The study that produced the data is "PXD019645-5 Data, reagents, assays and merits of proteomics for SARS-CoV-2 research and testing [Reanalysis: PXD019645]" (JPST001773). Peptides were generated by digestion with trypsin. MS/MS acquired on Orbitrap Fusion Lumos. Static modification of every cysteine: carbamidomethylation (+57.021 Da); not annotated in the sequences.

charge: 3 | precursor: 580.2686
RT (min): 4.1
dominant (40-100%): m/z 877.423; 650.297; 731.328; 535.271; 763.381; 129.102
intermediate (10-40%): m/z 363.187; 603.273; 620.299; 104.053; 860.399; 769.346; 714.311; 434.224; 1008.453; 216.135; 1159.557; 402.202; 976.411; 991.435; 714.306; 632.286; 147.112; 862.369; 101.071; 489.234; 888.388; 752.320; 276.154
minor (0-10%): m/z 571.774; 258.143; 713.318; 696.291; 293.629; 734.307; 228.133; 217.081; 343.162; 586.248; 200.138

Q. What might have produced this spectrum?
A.
  SKGESNQMNLDTASEK: confident, 99%

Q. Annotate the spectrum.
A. 101.07 -> Q immonium, 104.05 -> M immonium, 129.10 -> y1-H2O, 147.11 -> y1, 200.14 -> int(NL-CO), 216.14 -> b2, 217.08 -> int(ES), 228.13 -> int(NL), 258.14 -> y2-H2O, 276.15 -> y2, 293.63 -> b6-NH3^2, 343.16 -> int(NLD), 363.19 -> y3, 402.20 -> b4, 434.22 -> y4, 489.23 -> b5, 535.27 -> y5, 586.25 -> b6-NH3, 603.27 -> b6, 632.29 -> y6-H2O, 650.30 -> y6, 713.32 -> b7-H2O, 714.31 -> b7-NH3, 731.33 -> b7, 763.38 -> y7, 860.40 -> y8-NH3, 862.37 -> b8, 877.42 -> y8, 976.41 -> b9, 991.44 -> y9-NH3, 1008.45 -> y9

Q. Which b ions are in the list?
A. b2, b4, b5, b6, b7, b8 and b9.

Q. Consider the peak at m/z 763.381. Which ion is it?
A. The identity of the m/z 763.381 peak is y7: the last 7 residues (LDTASEK), charge 1+.